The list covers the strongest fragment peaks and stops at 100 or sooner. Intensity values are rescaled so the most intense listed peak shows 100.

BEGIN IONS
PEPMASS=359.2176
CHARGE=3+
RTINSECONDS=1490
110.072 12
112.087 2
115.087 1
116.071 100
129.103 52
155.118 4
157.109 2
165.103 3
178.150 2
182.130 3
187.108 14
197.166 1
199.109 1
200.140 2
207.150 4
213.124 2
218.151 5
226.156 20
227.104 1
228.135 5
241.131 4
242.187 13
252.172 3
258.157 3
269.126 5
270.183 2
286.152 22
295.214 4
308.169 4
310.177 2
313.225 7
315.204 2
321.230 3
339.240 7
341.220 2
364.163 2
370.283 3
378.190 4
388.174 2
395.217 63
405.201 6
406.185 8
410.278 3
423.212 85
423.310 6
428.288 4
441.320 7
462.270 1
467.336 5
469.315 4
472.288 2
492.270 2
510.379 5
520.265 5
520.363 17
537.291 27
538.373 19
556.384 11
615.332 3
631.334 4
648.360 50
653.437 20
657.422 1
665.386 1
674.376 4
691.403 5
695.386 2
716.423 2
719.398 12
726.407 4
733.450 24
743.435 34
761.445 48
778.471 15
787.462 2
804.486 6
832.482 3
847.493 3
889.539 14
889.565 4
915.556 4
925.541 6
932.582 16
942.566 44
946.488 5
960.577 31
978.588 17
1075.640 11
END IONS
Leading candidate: REHPKLKAP (confidence 99%)
Calculated mass: 1074.6298 Da; Explained intensity: 72%; Protein's organism: Homo sapiens; Observed mass: 1074.631 Da; Residues whose order the peaks leave open: R1-E2
Peak identities:
110.072  immonium H
112.087  immonium R-NH3
116.071  y1
187.108  y2
200.140  KA internal
226.156  PK internal
242.187  KL internal
258.157  a2
269.126  b2-NH3
270.183  y5-NH3++
286.152  b2
313.225  LKA internal
315.204  y3
339.240  PKL internal
364.163  EHP internal
370.283  KLK internal
395.217  a3
405.201  b3-H2O
406.185  b3-NH3
410.278  y4-H2O
423.212  b3
428.288  y4
441.320  KLKA internal
467.336  PKLK internal
492.270  a4
520.265  b4
538.373  PKLKA internal
556.384  y5
631.334  b5-NH3
648.360  b5
653.437  y6
733.450  a6
743.435  b6-H2O
761.445  b6
889.539  b7
932.582  a8
942.566  b8-H2O
960.577  b8
1075.640  precursor

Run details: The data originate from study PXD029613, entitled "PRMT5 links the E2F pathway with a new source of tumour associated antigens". The analysed material came from Homo sapiens. Experimental condition: strain: HCT116; material: colon cancer cells. Digestion enzyme: none used. Note that the instrument was Orbitrap Fusion Lumos.